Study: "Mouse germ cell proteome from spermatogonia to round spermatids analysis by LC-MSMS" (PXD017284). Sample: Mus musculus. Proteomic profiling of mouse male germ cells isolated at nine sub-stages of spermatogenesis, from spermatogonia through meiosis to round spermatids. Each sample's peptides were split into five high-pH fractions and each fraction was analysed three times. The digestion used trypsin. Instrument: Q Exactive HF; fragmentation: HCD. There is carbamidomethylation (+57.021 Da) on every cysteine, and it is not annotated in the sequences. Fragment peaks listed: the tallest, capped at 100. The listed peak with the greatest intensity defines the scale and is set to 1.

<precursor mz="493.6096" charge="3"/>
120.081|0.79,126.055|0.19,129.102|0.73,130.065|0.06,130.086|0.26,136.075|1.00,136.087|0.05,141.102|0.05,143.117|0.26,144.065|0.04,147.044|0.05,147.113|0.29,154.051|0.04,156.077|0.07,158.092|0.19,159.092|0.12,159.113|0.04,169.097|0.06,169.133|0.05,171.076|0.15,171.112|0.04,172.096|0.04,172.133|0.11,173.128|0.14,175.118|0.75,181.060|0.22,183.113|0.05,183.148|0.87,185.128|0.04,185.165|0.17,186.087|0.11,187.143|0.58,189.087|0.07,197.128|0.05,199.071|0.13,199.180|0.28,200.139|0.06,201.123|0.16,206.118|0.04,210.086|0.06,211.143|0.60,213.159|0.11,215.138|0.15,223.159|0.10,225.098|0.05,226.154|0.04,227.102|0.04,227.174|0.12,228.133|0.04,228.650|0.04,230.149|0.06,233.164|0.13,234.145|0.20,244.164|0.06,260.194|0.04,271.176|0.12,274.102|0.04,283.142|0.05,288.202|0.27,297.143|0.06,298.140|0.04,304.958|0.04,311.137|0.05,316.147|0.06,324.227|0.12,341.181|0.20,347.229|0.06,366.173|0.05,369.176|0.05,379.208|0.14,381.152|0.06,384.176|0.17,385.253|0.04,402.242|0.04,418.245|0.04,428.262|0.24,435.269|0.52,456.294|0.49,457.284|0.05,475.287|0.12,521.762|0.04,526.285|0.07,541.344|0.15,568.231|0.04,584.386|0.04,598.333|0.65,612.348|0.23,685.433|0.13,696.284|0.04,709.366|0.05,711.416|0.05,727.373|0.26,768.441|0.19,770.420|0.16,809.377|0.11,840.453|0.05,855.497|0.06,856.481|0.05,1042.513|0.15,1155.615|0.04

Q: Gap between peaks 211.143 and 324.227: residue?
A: The peaks are 113.084 apart, matching leucine or isoleucine (L/I) with residue mass 113.084.

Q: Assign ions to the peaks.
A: y1-H2O 129.10, y1-NH3 130.09, y1 147.11, a2 183.15, b2 211.14, y2 234.15, b3 324.23, y3 347.23, internal HQI 379.21, internal N[Deamidated]HQ 381.15, y4 475.29, y9 2+ 521.76, internal PLLSD 526.29, y5 612.35, y6-H2O 709.37, y6 727.37, y7 840.45, y9 1042.51

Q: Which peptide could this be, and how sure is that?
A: IPLLSDLN[Deamidated]HQISK
Probability: 99%

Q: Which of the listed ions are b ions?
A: b2 and b3.

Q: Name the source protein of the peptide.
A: Peroxiredoxin-4 (Prdx4, O08807), residues 177 to 189.

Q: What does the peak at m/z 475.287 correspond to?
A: m/z 475.287 is labelled y4, which refers to the last 4 residues (QISK), charge 1+.